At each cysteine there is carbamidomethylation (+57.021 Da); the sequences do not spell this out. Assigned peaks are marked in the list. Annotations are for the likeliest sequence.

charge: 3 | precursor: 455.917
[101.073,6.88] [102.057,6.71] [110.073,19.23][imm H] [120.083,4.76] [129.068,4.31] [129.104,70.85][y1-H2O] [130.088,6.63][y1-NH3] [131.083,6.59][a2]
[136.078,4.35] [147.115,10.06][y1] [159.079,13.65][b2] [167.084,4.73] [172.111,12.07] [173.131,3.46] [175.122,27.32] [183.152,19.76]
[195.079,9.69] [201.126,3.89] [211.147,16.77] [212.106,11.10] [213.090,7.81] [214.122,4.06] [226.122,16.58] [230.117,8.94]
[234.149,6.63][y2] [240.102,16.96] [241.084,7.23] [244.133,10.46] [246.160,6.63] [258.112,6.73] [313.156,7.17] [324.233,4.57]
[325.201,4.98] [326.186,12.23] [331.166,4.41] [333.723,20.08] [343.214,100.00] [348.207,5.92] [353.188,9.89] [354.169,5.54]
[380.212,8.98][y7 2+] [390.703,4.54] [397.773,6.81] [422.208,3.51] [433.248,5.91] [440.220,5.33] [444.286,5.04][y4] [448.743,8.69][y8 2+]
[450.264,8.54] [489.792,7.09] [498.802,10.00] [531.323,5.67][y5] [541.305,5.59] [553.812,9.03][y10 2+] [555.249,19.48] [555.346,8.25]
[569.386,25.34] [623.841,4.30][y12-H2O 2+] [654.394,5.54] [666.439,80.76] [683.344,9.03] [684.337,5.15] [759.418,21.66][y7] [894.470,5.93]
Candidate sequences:
#1 TGTPLHPMSPLSK: 0.95
Mods: none; Elemental formula: C60H100N16O18S; Monoisotopic mass: 1364.7122 Da; Matched intensity: 24%; Cleavages seen: 8 of 12; Measured neutral mass: 1364.729 Da; Stretches of unproven order: T1-G2, P4-L5, P7-M8, P10-L11

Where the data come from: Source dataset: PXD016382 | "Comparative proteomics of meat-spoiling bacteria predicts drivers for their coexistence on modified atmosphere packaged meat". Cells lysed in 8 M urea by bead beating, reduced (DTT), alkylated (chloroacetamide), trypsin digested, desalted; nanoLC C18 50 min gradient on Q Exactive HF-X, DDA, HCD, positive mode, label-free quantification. Sample details: material: bacterial cells; medium: meat simulation medium; time: exponential growth phase. The digest was prepared with trypsin. Precursors were fragmented using HCD; instrument: Q Exactive HF-X.